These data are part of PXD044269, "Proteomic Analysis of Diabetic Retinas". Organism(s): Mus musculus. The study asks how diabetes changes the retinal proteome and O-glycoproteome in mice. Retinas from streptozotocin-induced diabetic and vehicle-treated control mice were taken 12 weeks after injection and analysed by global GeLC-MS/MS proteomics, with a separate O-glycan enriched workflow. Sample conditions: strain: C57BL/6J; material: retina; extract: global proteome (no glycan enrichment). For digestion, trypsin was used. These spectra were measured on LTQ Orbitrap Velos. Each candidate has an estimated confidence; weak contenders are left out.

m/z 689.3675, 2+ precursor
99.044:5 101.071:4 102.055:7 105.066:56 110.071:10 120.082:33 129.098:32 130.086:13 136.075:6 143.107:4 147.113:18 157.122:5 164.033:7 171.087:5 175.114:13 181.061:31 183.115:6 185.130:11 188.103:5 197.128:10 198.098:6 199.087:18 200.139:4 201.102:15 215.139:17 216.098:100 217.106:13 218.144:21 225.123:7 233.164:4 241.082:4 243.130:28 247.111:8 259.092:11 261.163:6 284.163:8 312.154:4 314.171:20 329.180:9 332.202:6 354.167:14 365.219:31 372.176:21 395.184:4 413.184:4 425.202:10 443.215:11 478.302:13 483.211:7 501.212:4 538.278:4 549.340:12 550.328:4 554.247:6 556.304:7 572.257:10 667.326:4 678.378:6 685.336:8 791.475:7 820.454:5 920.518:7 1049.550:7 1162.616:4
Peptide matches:
1. SQLEELEALFAK (prob. 99%)
PTMs: none
Formula: C62H100N14O21
Monoisotopic mass: 1376.7187 Da
Error: +1.2 ppm
Share of listed intensity explained: 43%
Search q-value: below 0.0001
Protein: Cone-rod homeobox protein (Crx, O54751)
Protein's organism: Mus musculus
Observed mass: 1376.720 Da
Order not fixed by the main ion series: S1-Q2, F10-A11
Annotation: 147.113 is y1; 365.219 is y3; 478.302 is y4; 549.340 is y5; 678.378 is y6; 791.475 is y7; 920.518 is y8; 1049.550 is y9; 216.098 is b2; 329.180 is b3; 130.086 is y1-NH3; 200.139 is y2-H2O; 312.154 is b3-NH3; 188.103 is a2; 314.171 is LEA internal; 354.167 is LEE-H2O internal; 372.176 is LEE internal; 443.215 is ELEA internal; 101.071 is immonium Q; 102.055 is immonium E; 120.082 is immonium F